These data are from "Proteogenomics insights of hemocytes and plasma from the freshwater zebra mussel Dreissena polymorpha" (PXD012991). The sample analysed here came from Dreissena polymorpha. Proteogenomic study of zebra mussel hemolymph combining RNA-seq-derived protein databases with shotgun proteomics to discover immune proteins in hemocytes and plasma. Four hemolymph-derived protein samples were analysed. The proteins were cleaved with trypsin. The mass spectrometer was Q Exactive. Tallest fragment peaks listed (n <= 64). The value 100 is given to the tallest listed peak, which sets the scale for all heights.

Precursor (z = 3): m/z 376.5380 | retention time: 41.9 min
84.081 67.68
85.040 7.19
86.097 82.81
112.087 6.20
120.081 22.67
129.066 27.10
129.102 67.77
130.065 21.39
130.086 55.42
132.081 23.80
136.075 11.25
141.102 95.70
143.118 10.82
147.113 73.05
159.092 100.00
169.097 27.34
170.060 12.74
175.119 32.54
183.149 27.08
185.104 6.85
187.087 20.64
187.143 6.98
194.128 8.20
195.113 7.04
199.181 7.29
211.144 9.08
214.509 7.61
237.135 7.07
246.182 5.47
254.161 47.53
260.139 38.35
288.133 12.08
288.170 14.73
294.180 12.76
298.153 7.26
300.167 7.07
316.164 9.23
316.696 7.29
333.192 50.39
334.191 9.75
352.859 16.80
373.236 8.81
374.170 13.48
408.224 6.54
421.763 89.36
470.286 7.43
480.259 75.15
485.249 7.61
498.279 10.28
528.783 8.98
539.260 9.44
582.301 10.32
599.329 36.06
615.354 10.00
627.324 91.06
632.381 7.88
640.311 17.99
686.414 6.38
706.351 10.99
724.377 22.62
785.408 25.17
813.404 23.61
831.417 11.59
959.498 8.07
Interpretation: APPRPFEWK
Probability: 0.98
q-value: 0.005
Protein match: Calpain catalytic domain-containing protein (DPMN_099114, A0A9D4LEW5)
Location: 135-143
Neutral mass: 1126.592 Da
Residues the ladder does not order: P3-R4, P5-E7
Fragment ions: 84.08 [K-NH3 immonium] | 112.09 [R-NH3 immonium] | 120.08 [F immonium] | 129.10 [y1-H2O] | 130.09 [y1-NH3] | 141.10 [a2] | 147.11 [y1] | 159.09 [W immonium] | 169.10 [b2] | 316.16 [y2-NH3] | 333.19 [y2] | 352.86 [y8 3+] | 374.17 [internal-PFE] | 480.26 [y7 2+] | 498.28 [internal-PRPF] | 528.78 [y8 2+] | 627.32 [internal-PRPFE] | 706.35 [y5] | 724.38 [internal-PPRPFE] | 813.40 [internal-PRPFEW] | 959.50 [y7]